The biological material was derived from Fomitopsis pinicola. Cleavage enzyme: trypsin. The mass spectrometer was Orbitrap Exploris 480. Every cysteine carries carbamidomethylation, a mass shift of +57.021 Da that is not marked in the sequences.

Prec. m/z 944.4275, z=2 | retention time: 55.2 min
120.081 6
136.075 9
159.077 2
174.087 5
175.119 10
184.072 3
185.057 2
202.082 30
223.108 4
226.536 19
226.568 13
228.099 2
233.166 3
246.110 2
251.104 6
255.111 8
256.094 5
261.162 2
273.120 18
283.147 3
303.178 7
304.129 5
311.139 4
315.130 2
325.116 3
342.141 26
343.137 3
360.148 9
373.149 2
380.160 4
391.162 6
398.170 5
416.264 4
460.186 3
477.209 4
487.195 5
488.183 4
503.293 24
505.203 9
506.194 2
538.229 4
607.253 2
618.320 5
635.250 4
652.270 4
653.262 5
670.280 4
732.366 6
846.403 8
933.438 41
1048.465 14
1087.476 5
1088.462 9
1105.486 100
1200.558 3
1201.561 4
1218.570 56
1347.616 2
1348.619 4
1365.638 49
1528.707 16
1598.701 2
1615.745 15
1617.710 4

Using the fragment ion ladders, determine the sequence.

Charge 2+ and m/z 944.4275 put the neutral mass of the precursor at 1886.840 Da.

Start at 19.018 (water plus a proton) and follow the y series from the C-terminus:
y1 175.119: +156.101 = R
y2 303.178: +128.059 = Q
y3 416.264: +113.086 = L/I
y4 503.293: +87.029 = S
y5 618.320: +115.027 = D
y6 732.366: +114.046 = N
y7 846.403: +114.037 = N
y8 933.438: +87.035 = S
y9 1048.465: +115.027 = D
y10 1105.486: +57.021 = G
y11 1218.570: +113.084 = L/I
y12 1365.638: +147.068 = F
y13 1528.707: +163.069 = Y
y14 1615.745: +87.038 = S
Step from the last y ion to MH+: 272.10 = an unassigned stretch

b fragments, read from the N-terminus, starting with one proton (1.007):
b2 202.082: +201.075 = possibly N + S (order not shown)
b3 273.120: +71.038 = A
b4 360.148: +87.028 = S
b6 670.280: +310.132 = possibly F + Y (order not shown)

Together the steps give <201.075>ASYFLGDSNNDSLQR, with each open stretch written as its mass. L = Leu or Ile.

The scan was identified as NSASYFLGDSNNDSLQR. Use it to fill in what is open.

NS accounts for the 201.075 gap (calc. 201.075).
Peptide mass: 1886.839 Da (calculated).

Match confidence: confident
Peaks accounted for: 1105.49 (y10) | 1218.57 (y11) | 1365.64 (y12) | 933.44 (y8) | 202.08 (b2) | 342.14 (b4-18) | 503.29 (y4) | 273.12 (b3) | 1528.71 (y13) | 1615.75 (y14) | 1048.47 (y9) | 175.12 (y1) | 1088.46 (y10-17) | 136.08 (immonium Y) | 505.20 (b5-18) | 360.15 (b4) | 846.40 (y7) | 255.11 (b3-18) | 303.18 (y2) | 120.08 (immonium F) | 251.10 (int(SY)) | 732.37 (y6) | 398.17 (int(SYF)) | 1087.48 (y10-18) | 618.32 (y5) | 174.09 (a2) | 256.09 (b3-17) | 653.26 (b6-17) | 311.14 (int(YF)) | 416.26 (y3) | 1348.62 (y12-17) | 652.27 (b6-18) | 1201.56 (y11-18 M+1) | 380.16 (int(SYF-18)) | 670.28 (b6) | 223.11 (int(SY-28)) | 184.07 (b2-18) | 1200.56 (y11-18) | 233.17 (int(FL-28)) | 261.16 (int(FL)) | 159.08 (int(SA)) | 228.10 (int(SAS-18)) | 246.11 (int(SAS)) | 1347.62 (y12-18) | 1598.70 (y14-17) | 506.19 (b5-17) | 185.06 (b2-17)